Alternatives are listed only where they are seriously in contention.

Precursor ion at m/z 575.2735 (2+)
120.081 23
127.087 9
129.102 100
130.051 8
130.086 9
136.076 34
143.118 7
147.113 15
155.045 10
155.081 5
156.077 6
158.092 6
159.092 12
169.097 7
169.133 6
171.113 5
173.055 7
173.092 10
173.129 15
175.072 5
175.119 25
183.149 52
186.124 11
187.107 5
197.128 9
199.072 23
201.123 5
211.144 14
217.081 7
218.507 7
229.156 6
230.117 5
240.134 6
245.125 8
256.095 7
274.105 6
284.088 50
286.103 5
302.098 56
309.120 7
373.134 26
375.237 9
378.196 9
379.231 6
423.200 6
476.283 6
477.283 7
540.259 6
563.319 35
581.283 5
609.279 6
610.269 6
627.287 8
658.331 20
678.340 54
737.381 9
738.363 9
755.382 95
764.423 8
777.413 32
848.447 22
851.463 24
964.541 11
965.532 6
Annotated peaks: b2-H2O 155.045, y1-NH3 158.092, b2 173.055, y1 175.119, y2-NH3 245.125, a3 274.105, b3-H2O 284.088, b3 302.098, b4 373.134, y3 375.237, y4 476.283, y5 563.319, y6 678.340, y7 777.413, y8 848.447
Candidate peptides: {"[+27.9949]-GSEAVDSTLSR": "moderate", "GS[+27.9949]EAVDSTLSR": "very low"}
Protein match: Uncharacterized protein (NFIA_059970, A1DPC0)
Protein positions: 398-408

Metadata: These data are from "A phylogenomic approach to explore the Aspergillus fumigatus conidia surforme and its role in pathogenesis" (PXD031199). The sample: material: conidial surface peptides (trypsin shaving); medium: potato dextrose agar. Enzymatic digestion was performed using trypsin. Run on Q Exactive HF.